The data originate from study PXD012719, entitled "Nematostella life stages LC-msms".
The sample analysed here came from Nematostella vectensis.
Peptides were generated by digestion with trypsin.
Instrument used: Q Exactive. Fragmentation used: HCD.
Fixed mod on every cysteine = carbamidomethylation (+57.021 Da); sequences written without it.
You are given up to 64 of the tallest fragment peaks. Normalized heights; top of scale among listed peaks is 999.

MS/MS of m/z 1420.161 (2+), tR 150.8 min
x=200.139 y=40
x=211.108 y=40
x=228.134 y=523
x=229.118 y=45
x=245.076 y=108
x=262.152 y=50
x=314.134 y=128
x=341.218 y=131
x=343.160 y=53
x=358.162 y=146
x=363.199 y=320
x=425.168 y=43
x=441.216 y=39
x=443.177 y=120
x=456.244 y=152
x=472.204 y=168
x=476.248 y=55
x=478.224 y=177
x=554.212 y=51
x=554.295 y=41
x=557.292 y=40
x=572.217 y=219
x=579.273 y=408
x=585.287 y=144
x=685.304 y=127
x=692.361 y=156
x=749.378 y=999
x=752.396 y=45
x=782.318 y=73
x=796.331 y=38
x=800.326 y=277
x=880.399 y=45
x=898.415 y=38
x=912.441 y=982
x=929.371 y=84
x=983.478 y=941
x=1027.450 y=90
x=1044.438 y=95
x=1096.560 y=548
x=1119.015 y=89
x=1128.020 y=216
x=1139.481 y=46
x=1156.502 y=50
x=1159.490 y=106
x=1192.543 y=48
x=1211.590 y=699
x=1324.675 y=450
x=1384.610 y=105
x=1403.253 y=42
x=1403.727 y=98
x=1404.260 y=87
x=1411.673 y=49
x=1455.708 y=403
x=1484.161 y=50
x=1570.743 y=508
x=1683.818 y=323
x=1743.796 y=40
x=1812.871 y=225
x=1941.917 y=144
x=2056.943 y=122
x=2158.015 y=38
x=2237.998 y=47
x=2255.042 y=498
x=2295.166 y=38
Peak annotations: 262.152 y2 +SR | 363.199 y3 +T | 478.224 y4 +D | 579.273 y5 +T | 692.361 y6 +L | 749.378 y7 +G | 912.441 y8 +Y | 983.478 y9 +A | 1096.560 y10 +L | 1211.590 y11 +D | 1324.675 y12 +L | 1455.708 y13 +M | 1570.743 y14 +D | 1683.818 y15 +L | 1812.871 y16 +E | 1941.917 y17 +E | 2056.943 y18 +D | 2255.042 y20 +PT | 1128.020 y20^2+ | 1192.543 y21^2+ +E | 228.134 b2 +LN | 341.218 b3 +L | 456.244 b4 +D | 585.287 b5 +E | 898.415 b8 +PTD | 1027.450 b9 +E | 1156.502 b10 +E | 1384.610 b12 +LD | 2237.998 y20-NH3 | 1119.015 y20-H2O^2+ | 211.108 b2-NH3 | 880.399 b8-H2O | 1139.481 b10-NH3 | 200.139 a2 | 557.292 a5 | 229.118 internal LD | 245.076 internal DE | 314.134 internal PTD | 343.160 internal NLD | 358.162 internal LDE | 443.177 internal DEPT | 472.204 internal NLDE | 572.217 internal PTDEE | 685.304 internal PTDEEL
Call: LNLDEPTDEELDMLDLAYGLTDTSR
Probability correct: 0.99
PTMs: none
Matched intensity: 89%
Bond coverage: 21 of 24
Protein: 2Fe-2S ferredoxin-type domain-containing protein (NEMVEDRAFT_v1g102219, A7S2M1)
Location: 59-83
Observed mass: 2838.307 Da
Residues the ladder does not order: L1-N2, P6-T7, S24-R25